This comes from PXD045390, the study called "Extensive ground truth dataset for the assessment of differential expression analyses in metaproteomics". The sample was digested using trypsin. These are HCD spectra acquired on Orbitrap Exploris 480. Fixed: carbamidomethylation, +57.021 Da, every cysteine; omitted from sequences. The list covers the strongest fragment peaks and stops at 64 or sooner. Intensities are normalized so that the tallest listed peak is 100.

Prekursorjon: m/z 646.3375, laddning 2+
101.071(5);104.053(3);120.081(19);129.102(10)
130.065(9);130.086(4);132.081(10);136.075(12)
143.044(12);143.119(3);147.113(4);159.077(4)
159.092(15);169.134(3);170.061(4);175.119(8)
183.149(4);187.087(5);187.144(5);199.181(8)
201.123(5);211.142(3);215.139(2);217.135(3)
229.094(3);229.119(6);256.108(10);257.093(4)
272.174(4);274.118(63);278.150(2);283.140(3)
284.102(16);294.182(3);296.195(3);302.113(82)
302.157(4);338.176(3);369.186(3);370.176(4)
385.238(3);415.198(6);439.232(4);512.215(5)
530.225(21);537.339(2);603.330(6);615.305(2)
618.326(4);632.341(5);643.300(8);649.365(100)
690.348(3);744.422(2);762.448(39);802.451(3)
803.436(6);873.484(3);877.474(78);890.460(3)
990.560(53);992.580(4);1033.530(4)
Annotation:
mz,ion
136.075,imm(Y)
159.092,imm(W)
175.119,y_1
183.149,IP-CO internal
187.144,IT-CO internal
201.123,ID-CO internal
211.142,IP internal
215.139,IT internal
229.119,ID internal
274.118,a_2
284.102,b_2-H2O
302.113,b_2
338.176,y_2
415.198,b_3
439.232,y_3
512.215,b_4-H2O
530.225,b_4
632.341,y_5-NH3
643.300,b_5
649.365,y_5
762.448,y_6
877.474,y_7
990.560,y_8
ID: N[Deamidated]WIDIPITYR
Match probability: 99%
Share of listed intensity explained: 74%
Bonds covered: 7 of 9
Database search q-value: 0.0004
Observed mass: 1290.660 Da
Order taken from the database: N1-W2, P6-I7